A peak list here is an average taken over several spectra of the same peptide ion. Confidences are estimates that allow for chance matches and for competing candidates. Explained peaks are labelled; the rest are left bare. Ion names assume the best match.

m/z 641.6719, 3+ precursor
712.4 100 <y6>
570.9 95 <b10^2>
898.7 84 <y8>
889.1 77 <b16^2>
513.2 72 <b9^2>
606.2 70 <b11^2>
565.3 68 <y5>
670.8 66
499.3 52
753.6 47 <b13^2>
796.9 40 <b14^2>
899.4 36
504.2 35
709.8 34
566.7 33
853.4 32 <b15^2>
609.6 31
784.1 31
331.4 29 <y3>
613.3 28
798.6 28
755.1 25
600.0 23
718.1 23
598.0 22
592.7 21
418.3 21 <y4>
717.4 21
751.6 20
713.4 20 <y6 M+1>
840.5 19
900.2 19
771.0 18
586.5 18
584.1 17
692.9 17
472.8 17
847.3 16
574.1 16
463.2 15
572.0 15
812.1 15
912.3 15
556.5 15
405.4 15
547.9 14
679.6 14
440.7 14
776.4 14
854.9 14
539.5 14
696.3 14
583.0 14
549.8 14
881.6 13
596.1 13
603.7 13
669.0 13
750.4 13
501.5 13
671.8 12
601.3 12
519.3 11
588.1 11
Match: TLVHAFQDLDAFFSLAK 0.99
Mods: none
Elemental formula: C91H135N21O25
Monoisotopic mass: 1921.9938 Da
Bonds covered: 8 of 16
Protein: Vacuolar protein-sorting-associated protein 36 (vps36, O43038)
Order not shown by the fragments: T1-L9

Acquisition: Material from Schizosaccharomyces pombe was analysed. Ions fragmented via CID. The fragment scans are low resolution (about ±0.5 m/z).